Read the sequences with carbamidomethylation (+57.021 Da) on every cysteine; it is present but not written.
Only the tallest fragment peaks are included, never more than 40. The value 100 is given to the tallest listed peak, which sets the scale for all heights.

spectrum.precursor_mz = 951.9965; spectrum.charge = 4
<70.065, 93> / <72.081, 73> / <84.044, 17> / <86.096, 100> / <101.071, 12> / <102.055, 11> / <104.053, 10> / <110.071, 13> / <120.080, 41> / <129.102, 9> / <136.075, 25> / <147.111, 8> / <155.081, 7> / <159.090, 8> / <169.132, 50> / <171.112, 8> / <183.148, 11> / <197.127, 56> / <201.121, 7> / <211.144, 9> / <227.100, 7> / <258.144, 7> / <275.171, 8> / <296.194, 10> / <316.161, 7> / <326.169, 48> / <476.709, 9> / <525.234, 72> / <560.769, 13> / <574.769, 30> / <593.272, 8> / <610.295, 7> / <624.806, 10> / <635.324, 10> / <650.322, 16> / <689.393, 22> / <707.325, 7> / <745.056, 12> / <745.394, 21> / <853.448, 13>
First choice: PTHWATEEPVVPVEPM(ox)ESMLRPFNLVIPFAVQK
Assignment confidence: toss-up
Close rivals: PTHWATEEPVVPVEPMESM(ox)LRPFNLVIPFAVQK, toss-up
Same sequence; the site is what is uncertain.
From protein: Filamin-C (FLNC, Q14315); Position in protein: 1763-1795; Taxon: Homo sapiens; Measured neutral mass: 3803.957 Da
Ion assignments for the first candidate: 70.07 = imm. P; 72.08 = imm. V; 84.04 = imm. E-H2O; 86.10 = imm. L/I; 101.07 = imm. Q; 102.06 = imm. E; 104.05 = imm. M; 110.07 = imm. H; 120.08 = imm. F; 129.10 = y_1-H2O+; 147.11 = y_1+; 159.09 = imm. W; 169.13 = int(PV-CO); 171.11 = a_2+; 183.15 = int(IP-CO); 197.13 = int(PV); 211.14 = int(IP); 227.10 = int(EP); 258.14 = y_2-NH3+; 275.17 = y_2+; 296.19 = int(PVV); 316.16 = int(PFA); 326.17 = int(EPV); 476.71 = b_8++; 525.23 = b_9++; 574.77 = b_10++; 593.27 = b_5+; 689.39 = y_6+; 745.06 = y_19+++; 745.39 = y_19+++ M+1; 853.45 = y_22+++

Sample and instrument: The biological material was derived from Homo sapiens. Experimental condition: strain: U2OS; material: cells; method: SILAC labelling, Q Exactive. The proteins underwent trypsin digestion. Peptides were fragmented with HCD.